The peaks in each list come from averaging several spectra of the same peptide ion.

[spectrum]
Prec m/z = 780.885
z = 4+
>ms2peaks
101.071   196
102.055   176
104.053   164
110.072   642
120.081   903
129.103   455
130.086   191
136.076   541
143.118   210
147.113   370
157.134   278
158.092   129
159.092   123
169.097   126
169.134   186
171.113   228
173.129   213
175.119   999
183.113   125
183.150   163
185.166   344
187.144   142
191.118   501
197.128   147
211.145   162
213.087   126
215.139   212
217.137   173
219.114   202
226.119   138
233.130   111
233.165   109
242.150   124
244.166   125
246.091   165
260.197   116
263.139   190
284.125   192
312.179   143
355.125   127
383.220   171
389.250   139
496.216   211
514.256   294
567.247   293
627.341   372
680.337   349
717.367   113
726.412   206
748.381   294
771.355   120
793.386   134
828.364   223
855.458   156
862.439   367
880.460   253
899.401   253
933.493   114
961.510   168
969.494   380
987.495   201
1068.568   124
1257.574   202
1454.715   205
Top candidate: AASHEALVTVEENAIMGGAGSGVNEVLMAHR [confident]
Bond coverage: 15 of 30
Source protein: 1-deoxy-D-xylulose-5-phosphate synthase (dxs, P77488)
Species: Escherichia coli
Labelled peaks:
175.12	y1
110.07	H immonium
969.49	y8
627.34	y5
680.34	b7
514.26	y4
567.25	b6
880.46	b9
496.22	b5
726.41	y6
1454.72	y15
102.06	E immonium
383.22	y3
961.51	b10-H2O
246.09	internal MGG
104.05	M immonium
855.46	y7
312.18	y2
793.39	y16²⁺
158.09	y1-NH3
1068.57	y9

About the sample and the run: The material is from Escherichia coli. The technique used to fragment the peptides was HCD.